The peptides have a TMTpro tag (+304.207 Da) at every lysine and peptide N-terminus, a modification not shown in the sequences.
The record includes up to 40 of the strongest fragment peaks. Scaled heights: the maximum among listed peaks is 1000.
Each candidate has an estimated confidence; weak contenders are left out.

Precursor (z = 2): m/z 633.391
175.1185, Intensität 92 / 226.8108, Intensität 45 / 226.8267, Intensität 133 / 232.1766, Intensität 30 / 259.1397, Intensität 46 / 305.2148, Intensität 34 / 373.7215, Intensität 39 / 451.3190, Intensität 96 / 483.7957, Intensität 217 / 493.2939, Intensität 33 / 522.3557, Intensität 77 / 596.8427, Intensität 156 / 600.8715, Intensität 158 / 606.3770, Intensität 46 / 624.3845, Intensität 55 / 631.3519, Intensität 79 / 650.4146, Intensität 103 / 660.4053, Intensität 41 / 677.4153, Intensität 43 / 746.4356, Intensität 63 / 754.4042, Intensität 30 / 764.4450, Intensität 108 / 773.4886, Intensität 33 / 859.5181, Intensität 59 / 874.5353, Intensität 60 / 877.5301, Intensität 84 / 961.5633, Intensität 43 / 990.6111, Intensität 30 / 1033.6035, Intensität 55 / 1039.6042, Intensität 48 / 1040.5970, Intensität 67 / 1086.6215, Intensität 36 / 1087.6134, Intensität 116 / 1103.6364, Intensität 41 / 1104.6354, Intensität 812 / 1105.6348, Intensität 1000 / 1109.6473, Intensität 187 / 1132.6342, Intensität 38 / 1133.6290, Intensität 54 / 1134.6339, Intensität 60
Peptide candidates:
1) STIASLITR, probability 99%
Formula: C49[13C]7H101N13[15N]2O17
Monoisotopic mass: 1264.7675 Da
Share of listed intensity explained: 18%
Cleavages seen: 8 of 8
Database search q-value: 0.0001
Neutral mass: 1264.767 Da
Residues whose order the peaks leave open: none
Peaks accounted for: 175.1185 y1; 259.1397 y2-NH3; 305.2148 cleaved tag; 493.2939 b2; 606.3770 b3; 624.3845 precursor-H2O 2+; 660.4053 y6; 677.4153 b4; 746.4356 b5-H2O; 764.4450 b5; 773.4886 y7; 859.5181 b6-H2O; 874.5353 y8; 877.5301 b6; 990.6111 b7

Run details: Protein cleavage by trypsin. Instrument used: Orbitrap Fusion Lumos.